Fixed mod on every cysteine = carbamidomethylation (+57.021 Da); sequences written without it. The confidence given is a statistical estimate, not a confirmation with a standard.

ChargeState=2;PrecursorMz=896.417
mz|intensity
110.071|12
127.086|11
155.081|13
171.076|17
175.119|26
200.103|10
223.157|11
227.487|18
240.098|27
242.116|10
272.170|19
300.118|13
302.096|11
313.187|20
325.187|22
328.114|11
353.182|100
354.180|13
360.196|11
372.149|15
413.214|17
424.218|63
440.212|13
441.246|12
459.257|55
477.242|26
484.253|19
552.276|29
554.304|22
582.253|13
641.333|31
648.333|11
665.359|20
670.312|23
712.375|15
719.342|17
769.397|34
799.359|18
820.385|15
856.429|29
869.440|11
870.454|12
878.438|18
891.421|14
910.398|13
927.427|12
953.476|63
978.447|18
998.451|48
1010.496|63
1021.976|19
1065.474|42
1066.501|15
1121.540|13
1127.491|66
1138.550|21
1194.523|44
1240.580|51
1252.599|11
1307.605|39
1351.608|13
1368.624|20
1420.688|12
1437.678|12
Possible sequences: {"(-17.03)-QQLAQLEAQEGEAHEK": 0.90}
Modified residues: cyclisation to pyroglutamate on the N-terminus | Calculated monoisotopic mass: 1790.8435 Da | Intensity explained: 41% | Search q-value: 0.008 | Protein: Periplakin (PPL, F1N2K8) | Residues: 1537-1552 | Observed mass: 1790.819 Da
Peak assignments: Imm-H 110.071; b2 240.098; QLA internal 313.187; a3 325.187; b3 353.182; y3 413.214; b4 424.218; QLAQ internal 441.246; y4 484.253; b5 552.276; b6-NH3 648.333; b6 665.359; y6 670.312; y7 799.359; y8-NH3 910.398; y8 927.427; y9 998.451; y10 1127.491; y11 1240.580; y12-NH3 1351.608; y12 1368.624

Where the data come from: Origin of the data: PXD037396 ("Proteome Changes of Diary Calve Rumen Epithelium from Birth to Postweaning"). The sample material stems from Bos taurus. Digested with trypsin. Run on Q Exactive HF, fragmented with HCD.